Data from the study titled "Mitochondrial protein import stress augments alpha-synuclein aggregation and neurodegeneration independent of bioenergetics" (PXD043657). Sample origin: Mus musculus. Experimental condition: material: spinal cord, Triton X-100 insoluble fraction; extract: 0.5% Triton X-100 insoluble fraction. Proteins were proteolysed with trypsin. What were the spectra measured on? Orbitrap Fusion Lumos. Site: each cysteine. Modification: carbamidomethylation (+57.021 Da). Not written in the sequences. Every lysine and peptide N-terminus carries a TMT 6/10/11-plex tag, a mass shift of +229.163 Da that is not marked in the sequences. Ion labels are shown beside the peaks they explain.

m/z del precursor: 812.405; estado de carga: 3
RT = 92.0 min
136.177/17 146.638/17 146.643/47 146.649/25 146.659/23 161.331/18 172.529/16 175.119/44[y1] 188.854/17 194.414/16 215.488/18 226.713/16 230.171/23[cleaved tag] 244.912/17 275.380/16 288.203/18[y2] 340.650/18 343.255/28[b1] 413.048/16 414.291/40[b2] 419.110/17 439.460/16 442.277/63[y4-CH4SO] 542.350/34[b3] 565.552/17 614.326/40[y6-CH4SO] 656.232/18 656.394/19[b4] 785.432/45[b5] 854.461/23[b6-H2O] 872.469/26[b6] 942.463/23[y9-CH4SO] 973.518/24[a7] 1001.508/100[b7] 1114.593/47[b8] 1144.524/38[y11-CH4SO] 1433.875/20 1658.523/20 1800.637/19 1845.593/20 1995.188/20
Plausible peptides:
- IAQNESELISDEAQGDM(ox)ALR [almost certain]
Modifications: oxidation on M17
Calculated monoisotopic mass: 2434.1849 Da
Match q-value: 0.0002
From protein: Unconventional myosin-VI (Myo6, Q64331)
Location: 1016-1035
Measured neutral mass: 2434.193 Da
Order taken from the database: I9-A18